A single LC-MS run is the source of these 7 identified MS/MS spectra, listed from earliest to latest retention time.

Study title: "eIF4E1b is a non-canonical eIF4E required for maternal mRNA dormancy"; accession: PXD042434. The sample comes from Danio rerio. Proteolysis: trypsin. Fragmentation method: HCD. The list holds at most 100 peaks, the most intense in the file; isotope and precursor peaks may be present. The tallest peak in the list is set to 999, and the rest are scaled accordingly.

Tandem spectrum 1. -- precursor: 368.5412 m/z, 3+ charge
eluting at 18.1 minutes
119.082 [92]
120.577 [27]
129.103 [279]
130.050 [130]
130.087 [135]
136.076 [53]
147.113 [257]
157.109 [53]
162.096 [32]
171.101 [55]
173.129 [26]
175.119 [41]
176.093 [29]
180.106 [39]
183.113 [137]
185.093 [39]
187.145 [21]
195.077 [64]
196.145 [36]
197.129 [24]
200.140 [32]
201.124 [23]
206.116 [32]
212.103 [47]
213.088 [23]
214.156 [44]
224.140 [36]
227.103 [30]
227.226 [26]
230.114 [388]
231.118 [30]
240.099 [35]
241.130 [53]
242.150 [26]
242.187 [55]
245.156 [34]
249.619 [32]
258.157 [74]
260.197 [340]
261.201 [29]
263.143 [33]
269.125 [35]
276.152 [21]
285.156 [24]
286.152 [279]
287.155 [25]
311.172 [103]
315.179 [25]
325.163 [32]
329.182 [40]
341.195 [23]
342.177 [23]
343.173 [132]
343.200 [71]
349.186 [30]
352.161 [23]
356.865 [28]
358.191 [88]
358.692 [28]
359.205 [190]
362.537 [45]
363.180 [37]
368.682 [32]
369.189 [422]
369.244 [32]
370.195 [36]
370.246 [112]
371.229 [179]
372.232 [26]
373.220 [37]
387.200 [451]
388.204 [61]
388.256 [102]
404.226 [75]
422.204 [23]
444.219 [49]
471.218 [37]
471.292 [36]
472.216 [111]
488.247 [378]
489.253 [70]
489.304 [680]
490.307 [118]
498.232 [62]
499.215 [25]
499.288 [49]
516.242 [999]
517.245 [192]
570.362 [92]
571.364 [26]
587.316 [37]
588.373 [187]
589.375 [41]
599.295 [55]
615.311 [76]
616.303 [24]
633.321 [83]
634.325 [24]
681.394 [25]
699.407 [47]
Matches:
- RETEVTQLK (confident)
Source protein: Myosin-9a isoform X1 (myh9a, A0A8M2BD16)
Residues: 1169-1177
Stretches of unproven order: R1-E2
Labelled peaks:
* 147.11 = y1
* 260.20 = y2
* 388.26 = y3
* 489.30 = y4
* 245.16 = y4^2+
* 588.37 = y5
* 286.15 = b2
* 387.20 = b3
* 516.24 = b4
* 615.31 = b5
* 129.10 = y1-H2O
* 130.09 = y1-NH3
* 242.19 = y2-H2O
* 370.25 = y3-H2O
* 371.23 = y3-NH3
* 471.29 = y4-H2O
* 570.36 = y5-H2O
* 699.41 = y6-H2O
* 269.13 = b2-NH3
* 498.23 = b4-H2O
* 499.22 = b4-NH3
* 249.62 = b4-H2O^2+
* 258.16 = a2
* 488.25 = a4
* 587.32 = a5
* 362.54 = p-H2O^3+
* 173.13 = internal-VT-CO
* 183.11 = internal-VT-H2O
* 201.12 = internal-VT
* 212.10 = internal-TQ-H2O
* 214.16 = internal-QL-CO
* 230.11 = internal-TQ
* 242.15 = internal-QL
* 311.17 = internal-VTQ-H2O
* 329.18 = internal-VTQ
* 343.20 = internal-TQL
* 231.12 = internal-TQ isotope
* 261.20 = y2 isotope
* 287.16 = b2 isotope
* 372.23 = y3-NH3 isotope
* 388.20 = b3 isotope
* 489.25 = a4 isotope
* 490.31 = y4 isotope
* 517.25 = b4 isotope
* 571.36 = y5-H2O isotope
* 589.38 = y5 isotope

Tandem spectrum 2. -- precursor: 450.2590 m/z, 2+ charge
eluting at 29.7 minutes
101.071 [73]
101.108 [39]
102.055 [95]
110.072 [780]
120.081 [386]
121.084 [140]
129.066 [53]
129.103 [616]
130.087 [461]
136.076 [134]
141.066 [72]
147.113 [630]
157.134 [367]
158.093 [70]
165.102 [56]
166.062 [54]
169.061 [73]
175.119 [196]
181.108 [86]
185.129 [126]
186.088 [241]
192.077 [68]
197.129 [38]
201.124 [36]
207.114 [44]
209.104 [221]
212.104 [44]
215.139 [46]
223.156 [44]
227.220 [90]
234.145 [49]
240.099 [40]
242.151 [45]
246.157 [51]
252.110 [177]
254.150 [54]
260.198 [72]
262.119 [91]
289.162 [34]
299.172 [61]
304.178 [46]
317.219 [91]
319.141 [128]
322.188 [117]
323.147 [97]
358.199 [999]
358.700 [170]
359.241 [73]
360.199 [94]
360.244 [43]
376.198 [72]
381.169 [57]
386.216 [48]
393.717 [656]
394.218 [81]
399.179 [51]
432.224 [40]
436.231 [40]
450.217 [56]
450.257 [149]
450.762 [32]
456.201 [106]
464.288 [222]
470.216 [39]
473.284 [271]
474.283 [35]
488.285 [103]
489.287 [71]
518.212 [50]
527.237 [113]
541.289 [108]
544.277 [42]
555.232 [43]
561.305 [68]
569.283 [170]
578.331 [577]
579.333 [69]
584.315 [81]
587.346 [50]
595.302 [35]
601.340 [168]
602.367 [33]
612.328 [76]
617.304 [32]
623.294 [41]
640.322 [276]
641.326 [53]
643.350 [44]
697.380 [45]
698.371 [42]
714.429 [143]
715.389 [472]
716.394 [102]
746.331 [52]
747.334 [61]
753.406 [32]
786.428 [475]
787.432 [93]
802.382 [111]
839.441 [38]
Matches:
- IAHNFGLK (confident)
Source protein: Adenylate kinase 4, mitochondrial (ak4, Q6NUY0)
Residues: 24-31
Stretches of unproven order: none
Labelled peaks:
* 147.11 = y1
* 260.20 = y2
* 317.22 = y3
* 464.29 = y4
* 578.33 = y5
* 715.39 = y6
* 358.20 = y6^2+
* 786.43 = y7
* 393.72 = y7^2+
* 185.13 = b2
* 322.19 = b3
* 436.23 = b4
* 640.32 = b6
* 753.41 = b7
* 129.10 = y1-H2O
* 130.09 = y1-NH3
* 561.31 = y5-NH3
* 304.18 = b3-H2O
* 623.29 = b6-NH3
* 157.13 = a2
* 612.33 = a6
* 450.26 = p^2+
* 181.11 = internal-AH-CO
* 209.10 = internal-AH
* 252.11 = internal-HN
* 262.12 = internal-NF
* 319.14 = internal-NFG
* 323.15 = internal-AHN
* 399.18 = internal-HNF
* 432.22 = internal-NFGL
* 456.20 = internal-HNFG
* 470.22 = internal-AHNF
* 101.11 = Imm-K
* 110.07 = Imm-H
* 120.08 = Imm-F
* 358.70 = y6^2+ isotope
* 394.22 = y7^2+ isotope
* 450.76 = p^2+ isotope
* 579.33 = y5 isotope
* 641.33 = b6 isotope
* 787.43 = y7 isotope
Apparently also in the isolation window: KGESQTDIEIAR, 3+, precursor 449.57. Ions: y1 175.12, y2 246.16, y3 359.24, y4 488.29, y6 716.39, b7 746.33

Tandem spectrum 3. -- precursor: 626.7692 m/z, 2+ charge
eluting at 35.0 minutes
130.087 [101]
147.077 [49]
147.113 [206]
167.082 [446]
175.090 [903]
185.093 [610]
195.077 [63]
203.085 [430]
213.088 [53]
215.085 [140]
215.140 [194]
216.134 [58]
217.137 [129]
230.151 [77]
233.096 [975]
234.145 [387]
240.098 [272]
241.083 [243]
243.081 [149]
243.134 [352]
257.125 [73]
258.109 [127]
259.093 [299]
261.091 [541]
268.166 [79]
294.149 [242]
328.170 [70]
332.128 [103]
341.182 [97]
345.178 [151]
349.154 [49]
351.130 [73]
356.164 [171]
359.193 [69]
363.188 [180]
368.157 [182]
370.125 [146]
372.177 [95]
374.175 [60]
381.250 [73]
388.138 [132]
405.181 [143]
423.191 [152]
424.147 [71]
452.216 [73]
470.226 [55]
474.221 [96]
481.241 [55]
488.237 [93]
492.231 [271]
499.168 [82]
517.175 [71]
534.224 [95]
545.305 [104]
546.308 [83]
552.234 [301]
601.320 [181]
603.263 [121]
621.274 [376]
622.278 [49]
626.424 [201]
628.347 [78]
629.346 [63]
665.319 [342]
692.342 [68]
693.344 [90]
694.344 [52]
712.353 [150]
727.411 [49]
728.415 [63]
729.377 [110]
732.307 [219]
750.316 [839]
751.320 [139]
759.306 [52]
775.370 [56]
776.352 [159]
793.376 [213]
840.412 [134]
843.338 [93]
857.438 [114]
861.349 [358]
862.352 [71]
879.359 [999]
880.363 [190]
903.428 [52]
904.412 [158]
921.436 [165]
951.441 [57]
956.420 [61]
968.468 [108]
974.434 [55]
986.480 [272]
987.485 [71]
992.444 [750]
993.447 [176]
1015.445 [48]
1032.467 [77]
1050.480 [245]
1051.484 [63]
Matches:
- EMLEEEEESK (confident)
Source protein: Myosin-9a isoform X1 (myh9a, A0A8M2BD16)
Residues: 1347-1356
Stretches of unproven order: E1-M2
Labelled peaks:
* 147.11 = y1
* 234.15 = y2
* 363.19 = y3
* 492.23 = y4
* 621.27 = y5
* 750.32 = y6
* 879.36 = y7
* 992.44 = y8
* 261.09 = b2
* 374.18 = b3
* 130.09 = y1-NH3
* 216.13 = y2-H2O
* 345.18 = y3-H2O
* 474.22 = y4-H2O
* 603.26 = y5-H2O
* 732.31 = y6-H2O
* 861.35 = y7-H2O
* 974.43 = y8-H2O
* 243.08 = b2-H2O
* 356.16 = b3-H2O
* 233.10 = a2
* 370.13 = internal-EEE-H2O
* 372.18 = internal-LEE
* 388.14 = internal-EEE
* 622.28 = y5 isotope
* 751.32 = y6 isotope
* 862.35 = y7-H2O isotope
* 880.36 = y7 isotope
* 993.45 = y8 isotope
Apparently also in the isolation window: AMEQQLEEM(+15.99)K, 2+, precursor 626.78. Ions: b2 203.09, y2 294.15, b3 332.13, y3 423.19, y4 552.23, y5 665.32, y6 793.38, y7 921.44, y8 1050.48

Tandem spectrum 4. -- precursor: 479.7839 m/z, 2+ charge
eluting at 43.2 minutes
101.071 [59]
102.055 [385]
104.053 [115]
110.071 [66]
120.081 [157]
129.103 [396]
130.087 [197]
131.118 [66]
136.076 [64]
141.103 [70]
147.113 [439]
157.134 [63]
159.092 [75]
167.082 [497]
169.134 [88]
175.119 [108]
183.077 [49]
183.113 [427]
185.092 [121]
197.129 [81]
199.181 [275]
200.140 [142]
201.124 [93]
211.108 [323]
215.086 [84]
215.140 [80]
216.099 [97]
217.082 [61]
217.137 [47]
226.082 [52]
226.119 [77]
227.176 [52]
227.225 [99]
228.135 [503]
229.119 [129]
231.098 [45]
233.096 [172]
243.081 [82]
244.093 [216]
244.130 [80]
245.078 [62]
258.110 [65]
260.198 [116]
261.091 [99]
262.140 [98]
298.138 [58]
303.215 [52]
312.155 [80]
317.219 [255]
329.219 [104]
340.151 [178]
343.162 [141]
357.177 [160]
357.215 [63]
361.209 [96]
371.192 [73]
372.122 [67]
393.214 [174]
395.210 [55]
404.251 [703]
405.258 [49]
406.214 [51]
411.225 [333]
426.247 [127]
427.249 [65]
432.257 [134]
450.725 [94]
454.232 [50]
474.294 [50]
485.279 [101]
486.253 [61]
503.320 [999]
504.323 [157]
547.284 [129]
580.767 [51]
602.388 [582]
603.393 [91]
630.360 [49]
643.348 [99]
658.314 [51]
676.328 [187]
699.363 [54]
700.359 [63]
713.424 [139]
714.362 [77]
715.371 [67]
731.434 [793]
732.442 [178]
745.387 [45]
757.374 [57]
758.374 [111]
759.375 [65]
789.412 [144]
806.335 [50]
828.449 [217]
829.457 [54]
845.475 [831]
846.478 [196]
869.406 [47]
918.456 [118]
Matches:
- LNEVVSGLK (confident)
Source protein: Unconventional myosin-VI (myo6a, A0A8M9PH95)
Residues: 852-860
Stretches of unproven order: none
Labelled peaks:
* 147.11 = y1
* 260.20 = y2
* 317.22 = y3
* 404.25 = y4
* 503.32 = y5
* 602.39 = y6
* 731.43 = y7
* 845.48 = y8
* 228.14 = b2
* 357.18 = b3
* 699.36 = b7
* 129.10 = y1-H2O
* 130.09 = y1-NH3
* 713.42 = y7-H2O
* 357.22 = y7-H2O^2+
* 828.45 = y8-NH3
* 211.11 = b2-NH3
* 340.15 = b3-NH3
* 200.14 = a2
* 201.12 = internal-EV-CO
* 216.10 = internal-NE-CO
* 226.08 = internal-NE-H2O
* 226.12 = internal-VSG-H2O
* 229.12 = internal-EV
* 244.09 = internal-NE
* 244.13 = internal-VSG
* 343.16 = internal-NEV
* 102.06 = Imm-E
* 405.26 = y4 isotope
* 504.32 = y5 isotope
* 603.39 = y6 isotope
* 732.44 = y7 isotope
* 829.46 = y8-NH3 isotope
* 846.48 = y8 isotope
Apparently also in the isolation window: EMEMELEDERK, 3+, precursor 480.21. Ions: b2 261.09, y2 303.22, y3 432.26, y4 547.28, y5 676.33, y6 789.41, y7 918.46

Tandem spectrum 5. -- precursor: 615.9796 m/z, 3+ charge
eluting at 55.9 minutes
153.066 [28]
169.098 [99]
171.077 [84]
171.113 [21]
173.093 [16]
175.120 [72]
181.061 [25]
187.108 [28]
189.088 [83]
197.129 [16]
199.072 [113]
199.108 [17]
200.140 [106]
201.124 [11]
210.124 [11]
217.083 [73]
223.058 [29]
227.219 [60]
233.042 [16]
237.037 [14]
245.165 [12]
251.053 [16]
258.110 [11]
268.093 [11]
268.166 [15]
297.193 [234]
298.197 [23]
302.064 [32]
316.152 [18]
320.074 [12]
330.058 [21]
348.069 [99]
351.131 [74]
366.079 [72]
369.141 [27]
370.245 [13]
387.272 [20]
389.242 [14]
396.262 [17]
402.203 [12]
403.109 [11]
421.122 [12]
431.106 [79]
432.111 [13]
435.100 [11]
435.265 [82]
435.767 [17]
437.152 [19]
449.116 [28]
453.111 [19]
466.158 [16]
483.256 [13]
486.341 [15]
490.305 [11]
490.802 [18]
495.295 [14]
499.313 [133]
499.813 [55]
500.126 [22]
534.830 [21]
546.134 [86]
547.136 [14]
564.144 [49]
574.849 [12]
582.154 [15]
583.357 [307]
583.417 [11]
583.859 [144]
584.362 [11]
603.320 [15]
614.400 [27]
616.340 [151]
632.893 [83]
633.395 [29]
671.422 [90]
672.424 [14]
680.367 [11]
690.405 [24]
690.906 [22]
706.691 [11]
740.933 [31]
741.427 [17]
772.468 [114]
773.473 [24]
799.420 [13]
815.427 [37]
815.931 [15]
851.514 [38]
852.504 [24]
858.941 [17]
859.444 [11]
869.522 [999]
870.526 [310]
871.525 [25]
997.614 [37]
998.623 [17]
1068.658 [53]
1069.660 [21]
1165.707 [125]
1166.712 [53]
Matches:
- ESC[+45.9877]TDVPAKPTGGAVLVR (fairly confident)
Source protein: Im:7138535 (im:7138535, F1QHG6)
Residues: 44-61
Labelled peaks:
* 175.12 = y1
* 387.27 = y3
* 486.34 = y4
* 671.42 = y7
* 772.47 = y8
* 869.52 = y9
* 435.27 = y9^2+
* 997.61 = y10
* 499.31 = y10^2+
* 1068.66 = y11
* 534.83 = y11^2+
* 1165.71 = y12
* 583.36 = y12^2+
* 632.89 = y13^2+
* 690.41 = y14^2+
* 740.93 = y15^2+
* 815.43 = y16^2+
* 858.94 = y17^2+
* 217.08 = b2
* 366.08 = b3
* 582.15 = b5
* 370.25 = y3-NH3
* 851.51 = y9-H2O
* 852.50 = y9-NH3
* 490.31 = y10-H2O^2+
* 490.80 = y10-NH3^2+
* 574.85 = y12-NH3^2+
* 199.07 = b2-H2O
* 348.07 = b3-H2O
* 449.12 = b4-H2O
* 564.14 = b5-H2O
* 189.09 = a2
* 169.10 = internal-PA
* 171.11 = internal-AV
* 197.13 = internal-VP
* 199.11 = internal-PT
* 200.14 = internal-AK
* 223.06 = internal-C[+45.9877]T-CO
* 233.04 = internal-C[+45.9877]T-H2O
* 237.04 = internal-SC[+45.9877]
* 251.05 = internal-C[+45.9877]T
* 268.17 = internal-VPA
* 297.19 = internal-PAK
* 316.15 = internal-TDV
* 396.26 = internal-VPAK
* 453.11 = internal-SC[+45.9877]TD
* 483.26 = internal-PTGGAV
* 495.30 = internal-PAKPT
* 298.20 = internal-PAK isotope
* 435.77 = y9^2+ isotope
* 499.81 = y10^2+ isotope
* 583.86 = y12^2+ isotope
* 584.36 = y12^2+ 2nd isotope
* 633.40 = y13^2+ isotope
* 672.42 = y7 isotope
* 690.91 = y14^2+ isotope
* 773.47 = y8 isotope
* 815.93 = y16^2+ isotope
* 859.44 = y17^2+ isotope
* 870.53 = y9 isotope
* 871.53 = y9 2nd isotope
* 998.62 = y10 isotope
* 1069.66 = y11 isotope
* 1166.71 = y12 isotope

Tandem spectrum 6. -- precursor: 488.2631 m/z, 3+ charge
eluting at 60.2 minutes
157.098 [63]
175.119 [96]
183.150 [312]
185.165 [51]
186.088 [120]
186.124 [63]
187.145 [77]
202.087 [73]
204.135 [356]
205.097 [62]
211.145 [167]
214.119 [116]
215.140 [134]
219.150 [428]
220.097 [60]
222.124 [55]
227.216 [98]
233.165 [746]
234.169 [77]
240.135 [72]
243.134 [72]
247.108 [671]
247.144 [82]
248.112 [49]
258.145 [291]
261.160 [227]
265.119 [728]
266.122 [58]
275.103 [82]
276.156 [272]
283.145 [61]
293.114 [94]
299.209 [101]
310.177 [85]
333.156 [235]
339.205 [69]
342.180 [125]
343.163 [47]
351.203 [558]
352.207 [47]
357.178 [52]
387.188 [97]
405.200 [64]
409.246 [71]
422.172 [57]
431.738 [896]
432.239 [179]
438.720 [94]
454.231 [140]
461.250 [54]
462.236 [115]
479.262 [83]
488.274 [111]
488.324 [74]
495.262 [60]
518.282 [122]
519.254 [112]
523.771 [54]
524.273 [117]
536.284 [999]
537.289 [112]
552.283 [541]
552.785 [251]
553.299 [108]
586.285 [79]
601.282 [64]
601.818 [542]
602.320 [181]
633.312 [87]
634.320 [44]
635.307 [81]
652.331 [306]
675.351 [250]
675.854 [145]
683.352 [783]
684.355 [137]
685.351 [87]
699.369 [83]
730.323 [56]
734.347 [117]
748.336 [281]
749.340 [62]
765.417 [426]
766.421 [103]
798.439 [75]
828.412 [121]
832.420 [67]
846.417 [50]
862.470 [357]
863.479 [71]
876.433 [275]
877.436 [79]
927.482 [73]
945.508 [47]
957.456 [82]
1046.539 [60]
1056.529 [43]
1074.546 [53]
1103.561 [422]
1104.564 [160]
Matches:
- IFVGGLKDDIEEK (fairly confident)
Source protein: Heterogeneous nuclear ribonucleoprotein A0b isoform X1 (hnrnpa0b, A0AC58H5Q9)
Residues: 101-113
Stretches of unproven order: E12-K13
Labelled peaks:
* 276.16 = y2
* 405.20 = y3
* 518.28 = y4
* 633.31 = y5
* 748.34 = y6
* 876.43 = y7
* 438.72 = y7^2+
* 495.26 = y8^2+
* 1046.54 = y9
* 523.77 = y9^2+
* 1103.56 = y10
* 552.28 = y10^2+
* 601.82 = y11^2+
* 675.35 = y12^2+
* 261.16 = b2
* 945.51 = b9
* 258.15 = y2-H2O
* 387.19 = y3-H2O
* 730.32 = y6-H2O
* 233.17 = a2
* 214.12 = internal-VGG
* 299.21 = internal-GLK
* 234.17 = a2 isotope
* 552.79 = y10^2+ isotope
* 602.32 = y11^2+ isotope
* 634.32 = y5 isotope
* 675.85 = y12^2+ isotope
* 749.34 = y6 isotope
* 877.44 = y7 isotope
* 1104.56 = y10 isotope

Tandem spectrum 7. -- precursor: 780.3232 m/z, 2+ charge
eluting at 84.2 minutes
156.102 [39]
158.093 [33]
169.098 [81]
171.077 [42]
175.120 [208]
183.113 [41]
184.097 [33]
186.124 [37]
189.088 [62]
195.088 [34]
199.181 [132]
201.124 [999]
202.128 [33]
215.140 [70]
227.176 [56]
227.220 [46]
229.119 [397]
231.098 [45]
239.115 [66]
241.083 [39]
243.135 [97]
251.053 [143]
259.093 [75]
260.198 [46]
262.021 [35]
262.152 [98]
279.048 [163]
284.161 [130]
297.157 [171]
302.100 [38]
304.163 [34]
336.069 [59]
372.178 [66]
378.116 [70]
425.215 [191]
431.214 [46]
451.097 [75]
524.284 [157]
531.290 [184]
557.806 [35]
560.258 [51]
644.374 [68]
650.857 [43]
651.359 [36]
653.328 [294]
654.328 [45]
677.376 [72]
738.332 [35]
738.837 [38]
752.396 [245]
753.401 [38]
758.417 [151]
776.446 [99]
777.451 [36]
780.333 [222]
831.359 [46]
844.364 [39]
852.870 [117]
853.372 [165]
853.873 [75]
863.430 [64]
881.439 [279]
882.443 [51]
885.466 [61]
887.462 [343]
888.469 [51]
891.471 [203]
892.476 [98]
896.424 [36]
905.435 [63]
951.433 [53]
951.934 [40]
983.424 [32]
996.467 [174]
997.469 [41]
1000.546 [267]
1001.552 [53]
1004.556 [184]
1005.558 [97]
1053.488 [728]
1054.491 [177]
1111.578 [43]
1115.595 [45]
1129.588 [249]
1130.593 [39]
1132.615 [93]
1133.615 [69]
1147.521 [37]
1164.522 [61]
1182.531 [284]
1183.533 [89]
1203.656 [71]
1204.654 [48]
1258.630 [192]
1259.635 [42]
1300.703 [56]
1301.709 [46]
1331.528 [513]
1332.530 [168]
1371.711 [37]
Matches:
- DIC[+45.9877]EGDEVEVYSR (fairly confident)
Source protein: Fragile X mental retardation syndrome-related protein 2 (fxr2, Q6NY99)
Residues: 58-70
Labelled peaks:
* 175.12 = y1
* 262.15 = y2
* 425.22 = y3
* 524.28 = y4
* 653.33 = y5
* 752.40 = y6
* 881.44 = y7
* 996.47 = y8
* 1053.49 = y9
* 1182.53 = y10
* 1331.53 = y11
* 229.12 = b2
* 378.12 = b3
* 158.09 = y1-NH3
* 863.43 = y7-H2O
* 1164.52 = y10-H2O
* 201.12 = a2
* 251.05 = internal-C[+45.9877]E-CO
* 279.05 = internal-C[+45.9877]E
* 302.10 = internal-EGD
* 336.07 = internal-C[+45.9877]EG
* 451.10 = internal-C[+45.9877]EGD
* 202.13 = a2 isotope
* 654.33 = y5 isotope
* 753.40 = y6 isotope
* 882.44 = y7 isotope
* 997.47 = y8 isotope
* 1054.49 = y9 isotope
* 1183.53 = y10 isotope
* 1332.53 = y11 isotope